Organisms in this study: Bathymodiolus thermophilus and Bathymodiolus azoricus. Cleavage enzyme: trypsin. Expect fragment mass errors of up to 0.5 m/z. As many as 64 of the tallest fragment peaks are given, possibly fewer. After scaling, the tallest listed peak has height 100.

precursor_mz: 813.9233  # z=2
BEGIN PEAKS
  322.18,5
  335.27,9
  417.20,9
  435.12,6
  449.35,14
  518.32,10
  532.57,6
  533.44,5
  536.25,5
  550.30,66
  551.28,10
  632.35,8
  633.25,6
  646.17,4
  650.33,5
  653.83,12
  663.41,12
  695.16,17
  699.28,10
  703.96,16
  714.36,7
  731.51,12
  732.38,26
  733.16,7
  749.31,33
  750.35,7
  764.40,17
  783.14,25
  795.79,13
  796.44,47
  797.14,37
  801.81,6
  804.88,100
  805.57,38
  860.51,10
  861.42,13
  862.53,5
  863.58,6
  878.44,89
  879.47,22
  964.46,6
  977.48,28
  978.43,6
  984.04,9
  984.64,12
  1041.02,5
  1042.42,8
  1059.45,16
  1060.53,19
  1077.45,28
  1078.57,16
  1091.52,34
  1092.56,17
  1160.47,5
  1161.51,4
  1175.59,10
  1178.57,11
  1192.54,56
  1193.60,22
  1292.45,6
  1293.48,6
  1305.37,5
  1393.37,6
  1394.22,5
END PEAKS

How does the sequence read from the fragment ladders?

For the precursor at m/z 813.9233 in charge state 2+, the neutral mass is 1625.832 Da.

In the y series, reading runs from the C-terminus and begins at water plus a proton (19.018):
y ion 335.27: +316.25 = a gap that this step does not resolve
y ion 449.35: +114.08 = N
y ion 550.30: +100.95 = T
y ion 663.41: +113.11 = L/I
y ion 764.40: +100.99 = T
y ion 878.44: +114.04 = N
y ion 977.48: +99.04 = V
y ion 1091.52: +114.04 = N
y ion 1192.54: +101.02 = T
Gap between the last y ion and the whole peptide (MH+): 434.30 = a gap that this step does not resolve

b series, N-terminal end first, starting from the mass of a proton (1.007):
b ion 322.18: +321.17 = a gap that this step does not resolve
b ion 435.12: +112.94 = L/I
b ion 536.25: +101.13 = T
b ion 650.33: +114.08 = N
b ion 749.31: +98.98 = V
b ion 863.58: +114.27 = N
b ion 964.46: +100.88 = T
b ion 1077.45: +112.99 = L/I
b ion 1178.57: +101.12 = T

These steps get as far as {321.17}LTNVNTLTN{316.25}, leaving the gaps open. Read L as L or I.

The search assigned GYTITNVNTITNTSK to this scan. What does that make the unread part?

321.17 Da is GYT, whose residues add up to 321.132.
316.25 Da is TSK, whose residues add up to 316.175.
Total: 1625.826 Da calculated, 1625.832 Da from the precursor.

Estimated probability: 0.99
What each peak is: 335.27 y3 | 449.35 y4 | 550.30 y5 | 663.41 y6 | 764.40 y7 | 878.44 y8 | 977.48 y9 | 1091.52 y10 | 1192.54 y11 | 653.83 y12++ | 703.96 y13++ | 322.18 b3 | 435.12 b4 | 536.25 b5 | 650.33 b6 | 749.31 b7 | 863.58 b8 | 964.46 b9 | 1077.45 b10 | 1178.57 b11 | 861.42 y8-NH3 | 1175.59 y11-NH3 | 417.20 b4-H2O | 518.32 b5-H2O | 632.35 b6-H2O | 732.38 b7-NH3 | 1059.45 b10-H2O | 1060.53 b10-NH3 | 1160.47 b11-H2O | 804.88 prec-H2O++ | 551.28 y5 M+1 | 750.35 b7 M+1 | 862.53 y8-NH3 M+1 | 879.47 y8 M+1 | 978.43 y9 M+1 | 1078.57 b10 M+1 | 1092.56 y10 M+1 | 1193.60 y11 M+1